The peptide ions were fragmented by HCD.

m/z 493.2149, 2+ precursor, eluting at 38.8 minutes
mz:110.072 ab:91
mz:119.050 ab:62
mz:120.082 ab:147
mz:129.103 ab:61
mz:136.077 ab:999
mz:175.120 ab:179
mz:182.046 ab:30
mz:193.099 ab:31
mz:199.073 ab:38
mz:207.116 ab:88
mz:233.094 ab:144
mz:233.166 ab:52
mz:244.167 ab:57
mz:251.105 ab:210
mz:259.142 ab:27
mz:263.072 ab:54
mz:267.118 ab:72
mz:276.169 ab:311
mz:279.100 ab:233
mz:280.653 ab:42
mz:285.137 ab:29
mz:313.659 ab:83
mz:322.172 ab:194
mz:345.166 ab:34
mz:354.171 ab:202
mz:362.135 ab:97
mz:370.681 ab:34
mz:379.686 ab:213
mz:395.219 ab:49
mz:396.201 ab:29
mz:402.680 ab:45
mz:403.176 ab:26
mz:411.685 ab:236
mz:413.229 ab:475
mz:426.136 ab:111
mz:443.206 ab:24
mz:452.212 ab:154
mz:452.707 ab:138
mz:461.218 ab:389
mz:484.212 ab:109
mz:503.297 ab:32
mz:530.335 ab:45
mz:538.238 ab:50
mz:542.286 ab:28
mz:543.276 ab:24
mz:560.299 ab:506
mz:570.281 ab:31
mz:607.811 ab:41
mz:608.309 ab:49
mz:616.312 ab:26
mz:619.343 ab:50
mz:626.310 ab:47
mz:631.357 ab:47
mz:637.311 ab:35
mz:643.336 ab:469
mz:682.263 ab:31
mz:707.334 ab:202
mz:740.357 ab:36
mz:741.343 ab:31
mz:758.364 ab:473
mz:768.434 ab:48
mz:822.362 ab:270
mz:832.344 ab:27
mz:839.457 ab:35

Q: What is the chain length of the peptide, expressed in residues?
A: 7 residues long.

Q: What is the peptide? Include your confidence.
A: {"YDM[Oxidation]FHTR": "99%"}

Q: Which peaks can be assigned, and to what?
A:
imm(H)	110.072
imm(F)	120.082
imm(Y)	136.077
y1	175.120
a2	251.105
y2-NH3	259.142
int. DM[Oxidation]	263.072
y2	276.169
b2	279.100
y4²⁺	280.653
int. FH	285.137
y5-CH4SO²⁺	322.172
y5-H2O²⁺	345.166
y5²⁺	354.171
b3-CH4SO	362.135
y6-CH4SO²⁺	379.686
y3-H2O	395.219
y3-NH3	396.201
y6-H2O²⁺	402.680
y6-NH3²⁺	403.176
y6²⁺	411.685
y3	413.229
b3	426.136
precursor-CH4SO²⁺	461.218
precursor-H2O²⁺	484.212
y4-H2O	542.286
y4-NH3	543.276
y4	560.299
y5-CH4SO	643.336
y5	707.334
y6-CH4SO	758.364
y6	822.362

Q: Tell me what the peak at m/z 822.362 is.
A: The signal at m/z 822.362 is annotated y6: the last 6 residues (DMFHTR), charge 1+.

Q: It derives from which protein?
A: Deoxynucleoside triphosphate triphosphohydrolase SAMHD1 (SAMHD1, Q9Y3Z3), residues 360 to 366.